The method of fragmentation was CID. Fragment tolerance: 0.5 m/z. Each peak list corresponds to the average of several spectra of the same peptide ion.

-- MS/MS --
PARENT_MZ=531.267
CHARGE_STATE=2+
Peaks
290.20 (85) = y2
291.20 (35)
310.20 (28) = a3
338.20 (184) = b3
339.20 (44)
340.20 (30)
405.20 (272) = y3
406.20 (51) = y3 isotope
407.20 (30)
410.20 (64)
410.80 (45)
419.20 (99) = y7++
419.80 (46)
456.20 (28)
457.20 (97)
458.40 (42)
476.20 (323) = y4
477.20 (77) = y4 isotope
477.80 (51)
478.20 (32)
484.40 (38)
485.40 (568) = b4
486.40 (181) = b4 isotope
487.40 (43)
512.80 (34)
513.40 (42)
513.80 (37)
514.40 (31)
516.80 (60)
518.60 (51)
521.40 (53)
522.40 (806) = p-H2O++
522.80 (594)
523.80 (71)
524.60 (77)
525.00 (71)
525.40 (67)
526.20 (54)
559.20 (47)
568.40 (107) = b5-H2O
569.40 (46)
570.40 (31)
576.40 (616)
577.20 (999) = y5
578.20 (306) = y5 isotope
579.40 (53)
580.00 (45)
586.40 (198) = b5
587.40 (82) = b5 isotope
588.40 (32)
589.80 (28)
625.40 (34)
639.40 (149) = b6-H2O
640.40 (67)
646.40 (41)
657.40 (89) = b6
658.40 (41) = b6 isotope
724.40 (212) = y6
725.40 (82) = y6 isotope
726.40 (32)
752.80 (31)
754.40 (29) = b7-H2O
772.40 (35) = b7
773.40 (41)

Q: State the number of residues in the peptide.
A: Length: 9 residues.

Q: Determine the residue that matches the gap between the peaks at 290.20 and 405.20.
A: The match is aspartate (D): gap 115.00, residue mass 115.03.

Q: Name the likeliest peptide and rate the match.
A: Q[-17.0265]LLFTADDR
Confidence in the match: 0.99
Other contenders: none close

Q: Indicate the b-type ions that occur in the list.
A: b3, b4, b5, b6 and b7.

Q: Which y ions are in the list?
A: y2, y3, y4, y5, y6 and y7.

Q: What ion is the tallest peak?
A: Identity of m/z 577.20: y5 - the last 5 residues (TADDR), charge 1+.

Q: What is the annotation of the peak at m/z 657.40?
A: m/z 657.40 is b6: the first 6 residues (QLLFTA), charge 1+.